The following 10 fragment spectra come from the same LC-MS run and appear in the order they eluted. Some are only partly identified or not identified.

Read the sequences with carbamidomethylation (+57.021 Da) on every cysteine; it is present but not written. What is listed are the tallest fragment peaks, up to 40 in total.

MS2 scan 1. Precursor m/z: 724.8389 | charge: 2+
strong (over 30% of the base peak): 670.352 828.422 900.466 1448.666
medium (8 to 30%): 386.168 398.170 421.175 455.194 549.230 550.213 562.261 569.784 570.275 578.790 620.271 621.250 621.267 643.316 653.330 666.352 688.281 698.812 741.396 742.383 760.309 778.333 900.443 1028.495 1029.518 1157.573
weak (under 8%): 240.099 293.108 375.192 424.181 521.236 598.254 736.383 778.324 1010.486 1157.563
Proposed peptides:
1. YEQQ[+0.9840]ASAPQAQAR, 50%
Assignments: 293.108 [b(2)]; 421.175 [b(3)]; 550.213 [b(4)]; 569.784 [y(11)-H2O^2+]; 570.275 [y(11)-NH3^2+]; 578.790 [y(11)^2+]; 621.250 [b(5)]; 643.316 [y(12)^2+]; 653.330 [y(6)-NH3]; 670.352 [y(6)]; 741.396 [y(7)]; 828.422 [y(8)]; 1010.486 [y(10)-H2O]; 1028.495 [y(10)]; 1448.666 [parent]

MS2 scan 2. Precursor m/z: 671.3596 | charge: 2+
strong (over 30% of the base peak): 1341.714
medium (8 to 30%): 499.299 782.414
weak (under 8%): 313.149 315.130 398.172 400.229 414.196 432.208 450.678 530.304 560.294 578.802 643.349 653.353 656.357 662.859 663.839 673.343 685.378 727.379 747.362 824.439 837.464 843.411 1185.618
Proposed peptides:
1. GVSSTKPADVPAGR, 90%
Source protein: YceI-family periplasmic protein (CCNA_03503, A0A0H3CBR8)
Order taken from the database: G1-V2, S3-T5, P7-D9, P11-R14
Assignments: 313.149 [b(4)-H2O]; 400.229 [y(4)]; 414.196 [b(5)-H2O]; 432.208 [b(5)]; 499.299 [y(5)]; 560.294 [b(6)]; 782.414 [y(8)]; 843.411 [b(9)]; 1185.618 [y(12)]; 1341.714 [parent]

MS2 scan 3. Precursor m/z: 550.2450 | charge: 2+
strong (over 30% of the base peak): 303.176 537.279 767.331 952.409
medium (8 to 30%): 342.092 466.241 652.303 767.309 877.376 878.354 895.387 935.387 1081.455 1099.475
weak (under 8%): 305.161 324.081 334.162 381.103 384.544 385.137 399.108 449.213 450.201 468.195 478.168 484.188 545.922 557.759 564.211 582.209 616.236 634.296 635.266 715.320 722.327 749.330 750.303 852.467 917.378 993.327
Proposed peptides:
1. FGQN[+0.9840]DAYGAR, 99%
Source protein: TonB-dependent receptor (CCNA_03023, A0A0H3CAJ6)
Order taken from the database: G8-R10
Assignments: 303.176 [y(3)]; 305.161 [a(3)]; 449.213 [y(4)-NH3]; 466.241 [y(4)]; 468.195 [y(9)-NH3^2+]; 537.279 [y(5)]; 616.236 [b(6)-H2O]; 634.296 [y(6)-H2O]; 652.303 [y(6)]; 750.303 [y(7)-NH3]; 767.331 [y(7)]; 877.376 [y(8)-H2O]; 878.354 [y(8)-NH3]; 895.387 [y(8)]; 935.387 [y(9)-NH3]; 952.409 [y(9)]; 1099.475 [parent]

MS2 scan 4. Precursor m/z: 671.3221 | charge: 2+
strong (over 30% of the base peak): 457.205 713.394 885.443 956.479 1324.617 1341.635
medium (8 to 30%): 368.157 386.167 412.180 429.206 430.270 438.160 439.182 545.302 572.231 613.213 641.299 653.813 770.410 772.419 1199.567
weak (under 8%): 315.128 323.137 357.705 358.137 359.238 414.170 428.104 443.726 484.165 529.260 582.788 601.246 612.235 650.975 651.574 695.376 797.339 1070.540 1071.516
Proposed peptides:
1. AAENAN[+0.9840]GPADAIAR, 99%
Source protein: histidine kinase (CCNA_01846, A0A0H3C988)
Order taken from the database: E3-N4, P8-A9, I12-R14
Assignments: 315.128 [internal AEN]; 358.137 [internal NAN[+0.9840]G]; 359.238 [y(3)]; 368.157 [b(4)-H2O]; 386.167 [b(4)]; 429.206 [a(5)]; 430.270 [y(4)]; 457.205 [b(5)]; 545.302 [y(5)]; 572.231 [b(6)]; 612.235 [b(7)-NH3]; 695.376 [y(7)-H2O]; 713.394 [y(7)]; 770.410 [y(8)]; 797.339 [b(9)]; 885.443 [y(9)]; 956.479 [y(10)]; 1199.567 [y(12)]; 1341.635 [parent]

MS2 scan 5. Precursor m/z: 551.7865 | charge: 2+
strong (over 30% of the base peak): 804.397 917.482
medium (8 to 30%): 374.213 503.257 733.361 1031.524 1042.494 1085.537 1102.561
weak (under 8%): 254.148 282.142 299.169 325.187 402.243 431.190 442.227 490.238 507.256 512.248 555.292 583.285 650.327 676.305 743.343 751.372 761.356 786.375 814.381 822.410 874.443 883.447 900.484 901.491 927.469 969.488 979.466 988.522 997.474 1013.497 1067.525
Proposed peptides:
1. ANLAT[-18.0106]FEAQR, 80%
Assignments: 282.142 [b(3)-NH3]; 299.169 [b(3)]; 374.213 [y(3)]; 431.190 [internal AT[-18.0106]FE]; 503.257 [y(4)]; 507.256 [y(9)-H2O^2+]; 583.285 [b(6)-NH3]; 650.327 [y(5)]; 733.361 [y(6)]; 804.397 [y(7)]; 917.482 [y(8)]; 1031.524 [y(9)]; 1102.561 [parent]

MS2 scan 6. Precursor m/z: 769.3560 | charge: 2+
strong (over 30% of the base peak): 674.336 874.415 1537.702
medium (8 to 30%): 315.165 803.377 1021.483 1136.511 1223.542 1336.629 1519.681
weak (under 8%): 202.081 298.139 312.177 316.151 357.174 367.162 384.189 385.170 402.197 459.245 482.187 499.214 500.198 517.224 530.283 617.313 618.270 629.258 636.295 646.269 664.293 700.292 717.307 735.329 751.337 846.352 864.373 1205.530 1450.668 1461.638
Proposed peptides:
1. SNLSDFAEGSAFHR, 99%
Source protein: 2-oxoglutarate dehydrogenase E1 component (sucA, A0A0H3C4B5)
Order taken from the database: H13-R14
Assignments: 202.081 [b(2)]; 298.139 [b(3)-NH3]; 312.177 [y(2)]; 315.165 [b(3)]; 316.151 [internal LSD]; 384.189 [b(4)-H2O]; 385.170 [b(4)-NH3]; 402.197 [b(4)]; 459.245 [y(3)]; 499.214 [b(5)-H2O]; 500.198 [b(5)-NH3]; 517.224 [b(5)]; 530.283 [y(4)]; 617.313 [y(5)]; 636.295 [a(6)]; 664.293 [b(6)]; 674.336 [y(6)]; 735.329 [b(7)]; 803.377 [y(7)]; 864.373 [b(8)]; 874.415 [y(8)]; 1021.483 [y(9)]; 1136.511 [y(10)]; 1205.530 [y(11)-H2O]; 1223.542 [y(11)]; 1336.629 [y(12)]; 1450.668 [y(13)]; 1537.702 [parent]

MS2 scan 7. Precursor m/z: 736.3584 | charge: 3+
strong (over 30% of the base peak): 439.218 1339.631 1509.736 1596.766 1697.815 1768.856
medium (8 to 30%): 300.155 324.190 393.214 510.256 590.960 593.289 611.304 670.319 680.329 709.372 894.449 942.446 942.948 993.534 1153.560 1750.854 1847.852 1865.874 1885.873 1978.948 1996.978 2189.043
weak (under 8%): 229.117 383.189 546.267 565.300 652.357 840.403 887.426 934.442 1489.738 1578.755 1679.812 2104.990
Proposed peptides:
1. [-18.0106]-EVLDATSGLWCVNAGHDRPK, 65%
Assignments: 229.117 [internal LD]; 300.155 [internal LDA]; 324.190 [b(3)]; 439.218 [b(4)]; 510.256 [b(5)]; 593.289 [b(6)-H2O]; 611.304 [b(6)]; 652.357 [y(5)]; 670.319 [y(11)^2+]; 680.329 [b(7)-H2O]; 709.372 [y(6)]; 840.403 [y(15)-H2O^2+]; 894.449 [y(8)]; 942.446 [y(17)^2+]; 942.948 [y(17)^2+ isotope]; 1153.560 [y(10)]; 1339.631 [y(11)]; 1509.736 [y(13)]; 1578.755 [y(14)-H2O]; 1596.766 [y(14)]; 1679.812 [y(15)-H2O]; 1697.815 [y(15)]; 1750.854 [y(16)-H2O]; 1768.856 [y(16)]; 1865.874 [y(17)-H2O]; 1978.948 [y(18)-H2O]; 1996.978 [y(18)]

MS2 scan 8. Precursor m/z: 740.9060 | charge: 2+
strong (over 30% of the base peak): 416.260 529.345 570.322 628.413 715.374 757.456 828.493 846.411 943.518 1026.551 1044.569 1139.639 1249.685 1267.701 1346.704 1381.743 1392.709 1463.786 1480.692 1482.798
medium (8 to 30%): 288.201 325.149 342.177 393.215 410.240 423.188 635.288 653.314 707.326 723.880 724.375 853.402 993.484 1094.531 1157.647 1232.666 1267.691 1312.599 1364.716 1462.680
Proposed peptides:
1. VNQLT[-18.0106]DAEVLQIR, 85%
Source protein: Small ribosomal subunit protein uS13 (rpsM, B8H4F6)
Order taken from the database: I12-R13
Assignments: 288.201 [y(2)]; 325.149 [b(3)-NH3]; 342.177 [b(3)]; 416.260 [y(3)]; 529.345 [y(4)]; 570.322 [y(10)^2+]; 628.413 [y(5)]; 707.326 [b(7)-NH3]; 757.456 [y(6)]; 828.493 [y(7)]; 853.402 [b(8)]; 943.518 [y(8)]; 1026.551 [y(9)]; 1139.639 [y(10)]; 1249.685 [y(11)-H2O]; 1267.701 [y(11)]; 1364.716 [y(12)-NH3]; 1381.743 [y(12)]

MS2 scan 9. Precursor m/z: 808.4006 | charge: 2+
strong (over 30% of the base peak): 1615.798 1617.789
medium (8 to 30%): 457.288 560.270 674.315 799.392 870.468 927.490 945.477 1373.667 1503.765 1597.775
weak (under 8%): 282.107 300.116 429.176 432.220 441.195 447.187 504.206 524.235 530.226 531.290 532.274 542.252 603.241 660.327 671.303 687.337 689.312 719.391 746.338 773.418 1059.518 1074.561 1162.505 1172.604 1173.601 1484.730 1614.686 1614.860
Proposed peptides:
1. IET[-18.0106]DTFGPIEVAADR, 40%
2. IETDT[-18.0106]FGPIEVAADR, 30%
3. IETD[-18.0106]TFGPIEVAADR, 20%
The site of the modification is ambiguous.
Source protein: Fumarate hydratase class II (fumC, Q9A6I5)
Assignments under the best match: 282.107 [internal T[-18.0106]DT-H2O]; 300.116 [internal T[-18.0106]DT]; 432.220 [y(4)]; 441.195 [b(4)]; 447.187 [internal T[-18.0106]DTF]; 524.235 [b(5)-H2O]; 531.290 [y(5)]; 542.252 [b(5)]; 660.327 [y(6)]; 671.303 [b(6)-H2O]; 687.337 [y(13)^2+]; 689.312 [b(6)]; 746.338 [b(7)]; 773.418 [y(7)]; 799.392 [parent-H2O^2+]; 870.468 [y(8)]; 927.490 [y(9)]; 1074.561 [y(10)]; 1373.667 [y(13)]; 1615.798 [parent]

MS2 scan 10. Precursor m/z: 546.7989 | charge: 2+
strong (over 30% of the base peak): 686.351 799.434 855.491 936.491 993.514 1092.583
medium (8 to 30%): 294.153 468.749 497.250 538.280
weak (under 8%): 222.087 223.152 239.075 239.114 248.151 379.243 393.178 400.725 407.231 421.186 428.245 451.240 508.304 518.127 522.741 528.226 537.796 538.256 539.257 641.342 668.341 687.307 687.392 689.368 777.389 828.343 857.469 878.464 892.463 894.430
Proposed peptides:
1. VGHIFSFGTK, 90%
Source protein: Proline--tRNA ligase (proS, B8GWT1)
Order taken from the database: F5-S6, F7-K10
Assignments: 294.153 [b(3)]; 393.178 [internal SFGT]; 468.749 [y(8)^2+]; 537.796 [parent-H2O^2+]; 538.280 [parent-NH3^2+]; 641.342 [b(6)]; 668.341 [y(6)-H2O]; 686.351 [y(6)]; 799.434 [y(7)]; 936.491 [y(8)]; 993.514 [y(9)]; 1092.583 [parent]

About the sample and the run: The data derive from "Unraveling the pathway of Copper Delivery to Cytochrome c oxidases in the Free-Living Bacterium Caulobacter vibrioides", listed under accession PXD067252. The origin of the sample is Caulobacter vibrioides NA1000. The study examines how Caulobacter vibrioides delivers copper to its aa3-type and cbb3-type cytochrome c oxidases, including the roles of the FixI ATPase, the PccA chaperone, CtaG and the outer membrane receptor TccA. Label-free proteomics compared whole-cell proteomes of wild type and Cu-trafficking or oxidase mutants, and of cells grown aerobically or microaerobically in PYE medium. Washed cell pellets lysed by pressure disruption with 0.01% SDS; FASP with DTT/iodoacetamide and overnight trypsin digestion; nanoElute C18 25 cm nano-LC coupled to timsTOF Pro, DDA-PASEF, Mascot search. The sample: strain: NA1000; material: whole cells. Protein digestion was performed with trypsin. Instrument of acquisition: timsTOF Pro.